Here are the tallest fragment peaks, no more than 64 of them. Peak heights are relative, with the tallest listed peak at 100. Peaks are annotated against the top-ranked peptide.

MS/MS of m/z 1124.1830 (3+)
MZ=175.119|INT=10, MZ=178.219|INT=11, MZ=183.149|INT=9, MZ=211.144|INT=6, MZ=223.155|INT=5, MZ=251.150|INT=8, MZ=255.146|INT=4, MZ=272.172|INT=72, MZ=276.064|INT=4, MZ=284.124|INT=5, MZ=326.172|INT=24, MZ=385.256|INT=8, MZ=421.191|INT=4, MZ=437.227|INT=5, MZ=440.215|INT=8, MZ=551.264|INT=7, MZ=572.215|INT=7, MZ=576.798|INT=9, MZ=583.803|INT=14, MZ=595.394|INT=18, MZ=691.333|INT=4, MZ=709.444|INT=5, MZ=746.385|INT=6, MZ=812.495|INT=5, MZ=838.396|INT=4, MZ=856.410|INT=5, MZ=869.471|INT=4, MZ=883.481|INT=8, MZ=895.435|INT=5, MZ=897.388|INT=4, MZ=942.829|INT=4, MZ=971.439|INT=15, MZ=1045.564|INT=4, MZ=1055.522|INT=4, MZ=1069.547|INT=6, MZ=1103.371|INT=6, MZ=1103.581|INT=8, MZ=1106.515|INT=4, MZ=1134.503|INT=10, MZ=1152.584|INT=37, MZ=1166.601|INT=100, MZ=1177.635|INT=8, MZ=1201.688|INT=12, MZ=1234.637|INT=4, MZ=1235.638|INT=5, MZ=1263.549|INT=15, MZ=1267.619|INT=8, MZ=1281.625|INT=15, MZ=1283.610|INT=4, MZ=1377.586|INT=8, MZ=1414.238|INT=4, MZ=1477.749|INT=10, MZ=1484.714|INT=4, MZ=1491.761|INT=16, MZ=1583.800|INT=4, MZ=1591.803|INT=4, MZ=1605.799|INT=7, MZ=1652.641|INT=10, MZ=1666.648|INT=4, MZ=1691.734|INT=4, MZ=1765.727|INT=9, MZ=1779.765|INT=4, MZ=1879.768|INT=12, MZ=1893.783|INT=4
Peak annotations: 175.119 (y1), 183.149 (int PL-28), 211.144 (int PL), 223.155 (a2), 251.150 (b2), 255.146 (y2-17), 272.172 (y2), 276.064 (int C[Carbamidomethyl]D), 284.124 (int PGE), 326.172 (int PLD), 385.256 (y3), 437.227 (b3), 440.215 (int DINP), 572.215 (int PGEC[Propionamide]N), 583.803 (y10^2), 595.394 (y5), 691.333 (b6-18), 746.385 (y13^2), 838.396 (b7-18), 856.410 (b7), 883.481 (y7), 971.439 (b8), 1069.547 (y9), 1134.503 (b9), 1166.601 (y10), 1263.549 (b10), 1281.625 (y11), 1377.586 (b11), 1491.761 (y13), 1605.799 (y14), 1652.641 (b13), 1765.727 (b14), 1879.768 (b15)
Putative IDs:
  HLWNGTFDYENC[Carbamidomethyl]DINPLDPGEC[Propionamide]NPLIPR [0.75]
Observed mass: 3369.527 Da

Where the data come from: The sample was prepared from Homo sapiens. Recorded for this sample: strain: HEK-293T; material: cells; genotype: Flag empty vector; treatment: anti-Flag immunoprecipitation; time: 48 h after transfection; extract: Flag M2-agarose pull-down, SDS-PAGE. The enzyme used for digestion was trypsin. The fragmentation method was HCD, and the measurements were made on Orbitrap Fusion Lumos.